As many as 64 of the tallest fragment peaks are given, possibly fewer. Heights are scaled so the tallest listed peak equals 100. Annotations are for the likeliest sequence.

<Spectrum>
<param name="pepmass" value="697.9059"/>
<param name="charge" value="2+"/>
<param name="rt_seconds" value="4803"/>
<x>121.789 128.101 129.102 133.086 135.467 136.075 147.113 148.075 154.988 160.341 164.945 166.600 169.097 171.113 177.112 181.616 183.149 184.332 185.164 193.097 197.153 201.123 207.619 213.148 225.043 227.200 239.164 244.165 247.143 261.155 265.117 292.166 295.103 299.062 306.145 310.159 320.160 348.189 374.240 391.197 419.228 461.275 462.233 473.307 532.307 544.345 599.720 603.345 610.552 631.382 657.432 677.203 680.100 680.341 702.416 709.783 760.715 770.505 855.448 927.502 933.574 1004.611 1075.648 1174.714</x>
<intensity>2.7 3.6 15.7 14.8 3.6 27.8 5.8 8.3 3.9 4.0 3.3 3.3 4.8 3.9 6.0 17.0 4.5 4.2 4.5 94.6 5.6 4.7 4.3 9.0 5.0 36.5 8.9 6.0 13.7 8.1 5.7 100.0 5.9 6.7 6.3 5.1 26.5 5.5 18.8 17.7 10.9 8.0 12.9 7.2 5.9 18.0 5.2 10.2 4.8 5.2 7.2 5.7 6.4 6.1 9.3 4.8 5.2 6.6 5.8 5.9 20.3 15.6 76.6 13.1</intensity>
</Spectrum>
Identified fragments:
- 129.102: y1-H2O
- 136.075: imm(Y)
- 147.113: y1
- 171.113: internal-VA
- 193.097: a1
- 261.155: y3
- 292.166: a2
- 306.145: internal-AAY
- 320.160: b2
- 348.189: internal-AYL
- 374.240: y4
- 391.197: b3
- 419.228: internal-AAYL
- 461.275: internal-AYLL
- 462.233: b4
- 473.307: y5
- 544.345: y6
- 657.432: y7
- 770.505: y8
- 933.574: y9
- 1004.611: y10
- 1075.648: y11
- 1174.714: y12
Call: [+57.0215]-YVAAYLLAVLGGK, probability 85%
PTMs: carbamidomethylation on the N-terminus
Error: +0.2 ppm
Share of listed intensity explained: 65%
Cleavages seen: 11 of 12
Measured neutral mass: 1393.797 Da
Residues whose order the peaks leave open: none

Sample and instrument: The biological source of the sample is Drosophila melanogaster. Recorded for this sample: material: ovary; extract: streptavidin-enriched biotinylated peptides. Protease used: trypsin. Recorded with HCD fragmentation (instrument: Orbitrap Eclipse).